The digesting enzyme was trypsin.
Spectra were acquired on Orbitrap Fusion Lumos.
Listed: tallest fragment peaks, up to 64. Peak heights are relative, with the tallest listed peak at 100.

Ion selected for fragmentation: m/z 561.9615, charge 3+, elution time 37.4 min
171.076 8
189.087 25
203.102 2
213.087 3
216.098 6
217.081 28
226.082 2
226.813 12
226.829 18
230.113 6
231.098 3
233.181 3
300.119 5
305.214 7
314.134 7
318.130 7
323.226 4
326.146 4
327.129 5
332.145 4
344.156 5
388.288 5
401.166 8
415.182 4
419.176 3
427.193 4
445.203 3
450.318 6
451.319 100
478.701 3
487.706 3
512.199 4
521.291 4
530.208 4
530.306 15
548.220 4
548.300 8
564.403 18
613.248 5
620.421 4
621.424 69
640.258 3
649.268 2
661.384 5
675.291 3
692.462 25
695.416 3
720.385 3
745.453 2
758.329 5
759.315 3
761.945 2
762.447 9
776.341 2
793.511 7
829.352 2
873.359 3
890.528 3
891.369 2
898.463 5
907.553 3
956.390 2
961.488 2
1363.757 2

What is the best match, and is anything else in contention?
SETTETQNTAGLK[TMTpro] (confident, 99%)

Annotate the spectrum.
ion	m/z
a2	189.09
internal-TT	203.10
internal-ET-H2O	213.09
internal-NT	216.10
b2	217.08
internal-TQ	230.11
internal-ET	231.10
b3-H2O	300.12
cleaved tag	305.21
internal-ETT-H2O	314.13
b3	318.13
internal-TQN-H2O	326.15
internal-ETT	332.15
internal-TQN	344.16
b4-H2O	401.17
b4	419.18
internal-TQNT	445.20
y1	451.32
b5-H2O	530.21
b5	548.22
y2	564.40
y3	621.42
b6	649.27
y4	692.46
b7-H2O	759.32
y5	793.51
b8-H2O	873.36
y6-NH3	890.53
b8	891.37
y6	907.55